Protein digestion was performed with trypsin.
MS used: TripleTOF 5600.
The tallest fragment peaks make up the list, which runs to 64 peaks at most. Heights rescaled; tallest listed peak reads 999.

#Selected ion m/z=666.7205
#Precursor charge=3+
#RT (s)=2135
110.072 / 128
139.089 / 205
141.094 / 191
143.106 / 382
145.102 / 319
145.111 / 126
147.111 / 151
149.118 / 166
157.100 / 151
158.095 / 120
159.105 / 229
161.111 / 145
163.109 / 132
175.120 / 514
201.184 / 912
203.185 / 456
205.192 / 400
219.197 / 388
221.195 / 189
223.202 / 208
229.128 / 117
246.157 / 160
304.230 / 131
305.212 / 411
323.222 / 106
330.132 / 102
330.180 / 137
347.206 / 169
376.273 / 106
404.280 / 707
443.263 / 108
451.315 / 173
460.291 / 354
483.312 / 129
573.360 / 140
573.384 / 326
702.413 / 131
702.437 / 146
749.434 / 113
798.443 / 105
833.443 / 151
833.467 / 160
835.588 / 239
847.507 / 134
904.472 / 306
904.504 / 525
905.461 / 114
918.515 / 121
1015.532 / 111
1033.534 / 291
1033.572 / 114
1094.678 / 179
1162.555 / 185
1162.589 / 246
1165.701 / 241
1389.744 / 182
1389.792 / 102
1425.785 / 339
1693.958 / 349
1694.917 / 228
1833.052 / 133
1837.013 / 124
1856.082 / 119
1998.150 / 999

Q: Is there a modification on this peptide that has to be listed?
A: Yes, the peptide is modified: an iTRAQ 8-plex tag on the N-terminus and an iTRAQ 8-plex tag on K2.

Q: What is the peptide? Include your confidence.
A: [iTRAQ8plex]-VK[iTRAQ8plex]EEAMEILTAR
Conf.: 99%

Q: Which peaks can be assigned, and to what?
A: y1-NH3 = 158.095, y1 = 175.120, y2-NH3 = 229.128, y2 = 246.157, tag ion = 305.212, internal EEA = 330.132, y3-NH3 = 330.180, y3 = 347.206, b1 = 404.280, y4-NH3 = 443.263, y4 = 460.291, b3^2 = 483.312, y6 = 702.413, y7 = 833.467, y8 = 904.504, y9-H2O = 1015.532, y9 = 1033.534, b4 = 1094.678, y10 = 1162.589, b5 = 1165.701, b7 = 1425.785, prec = 1998.150

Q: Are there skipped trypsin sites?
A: Number missed: 1, directly after K2.

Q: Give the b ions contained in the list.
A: b1, b3, b4, b5 and b7.

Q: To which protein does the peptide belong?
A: Spermatogenesis associated serine rich 2 like (SPATS2L, A0ABI8A824), residues 316 to 327.